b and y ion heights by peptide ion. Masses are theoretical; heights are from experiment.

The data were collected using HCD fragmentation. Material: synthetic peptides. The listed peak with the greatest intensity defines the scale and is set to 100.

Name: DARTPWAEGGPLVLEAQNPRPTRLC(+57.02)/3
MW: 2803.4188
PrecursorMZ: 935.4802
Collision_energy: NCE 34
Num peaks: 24
179.048 67 y1
187.071 15 b2
292.133 14 y2
343.172 41 b3
444.220 23 b4
450.248 28 y7²⁺
521.241 12 b10²⁺
569.767 21 b11²⁺
606.817 67 y10²⁺
626.309 15 b12²⁺
646.334 35 y5
671.338 4 y11²⁺
675.844 9 b13²⁺
727.352 10 b6
798.389 10 b7
882.483 100 y15²⁺
927.432 27 b8
939.504 29 y17²⁺
1004.026 11 y18²⁺
1039.544 12 y19²⁺
1041.475 26 b10
1080.053 6 b20²⁺
1231.634 8 y22²⁺
1251.612 10 b12

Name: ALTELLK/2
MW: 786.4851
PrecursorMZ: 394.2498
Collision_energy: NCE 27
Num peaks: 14
147.113 12 y1
185.128 26 b2
251.665 1 y4²⁺
260.197 19 y2
286.176 2 b3
302.189 2 y5²⁺
358.731 4 y6²⁺
373.281 16 y3
415.219 1 b4
502.324 10 y4
528.303 1 b5
603.371 100 y5
641.387 1 b6
716.455 8 y6

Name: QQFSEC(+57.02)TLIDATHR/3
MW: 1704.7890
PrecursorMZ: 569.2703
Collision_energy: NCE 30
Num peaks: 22
175.119 16 y1
207.116 3 y3²⁺
242.635 2 y4²⁺
257.124 5 b2
300.148 6 y5²⁺
312.178 6 y2
356.690 10 y6²⁺
404.193 2 b3
413.226 15 y3
413.233 15 y7²⁺
484.263 37 y4
543.772 16 y9²⁺
599.290 100 y5
608.293 10 y10²⁺
620.267 3 b5
651.809 20 y11²⁺
712.374 76 y6
725.343 14 y12²⁺
825.458 25 y7
881.346 6 b7
926.505 13 y8
1086.536 4 y9